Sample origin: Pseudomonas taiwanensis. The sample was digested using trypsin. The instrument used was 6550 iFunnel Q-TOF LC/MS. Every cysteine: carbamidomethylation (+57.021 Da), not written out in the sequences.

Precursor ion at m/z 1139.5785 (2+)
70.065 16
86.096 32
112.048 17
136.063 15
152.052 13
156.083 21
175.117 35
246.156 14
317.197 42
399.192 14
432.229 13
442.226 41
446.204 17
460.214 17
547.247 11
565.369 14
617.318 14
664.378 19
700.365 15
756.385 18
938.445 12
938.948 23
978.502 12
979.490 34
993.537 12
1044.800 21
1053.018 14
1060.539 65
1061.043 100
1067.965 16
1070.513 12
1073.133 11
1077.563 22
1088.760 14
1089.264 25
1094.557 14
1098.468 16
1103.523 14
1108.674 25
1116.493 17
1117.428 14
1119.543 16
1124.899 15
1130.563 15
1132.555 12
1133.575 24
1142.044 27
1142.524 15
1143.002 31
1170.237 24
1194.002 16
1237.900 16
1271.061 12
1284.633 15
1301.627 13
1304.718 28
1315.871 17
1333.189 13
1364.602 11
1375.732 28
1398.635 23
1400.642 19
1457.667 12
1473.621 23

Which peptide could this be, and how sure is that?
GTPGFSGADLANLVNEASLFAAR (confidence 0.99)

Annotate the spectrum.
| m/z | ion |
|---|---|
| 70.065 | P immonium |
| 86.096 | L/I immonium |
| 175.117 | y1 |
| 246.156 | y2 |
| 317.197 | y3 |
| 446.204 | int(PGFSG) |
| 460.214 | b5 |
| 547.247 | b6 |
| 664.378 | y6 |
| 978.502 | y9 |
| 1060.539 | y21^2 |
| 1061.043 | y21^2 iso1 |
| 1077.563 | y10 |
| 1130.563 | prec-H2O^2 |
| 1304.718 | y12 |
| 1375.732 | y13 |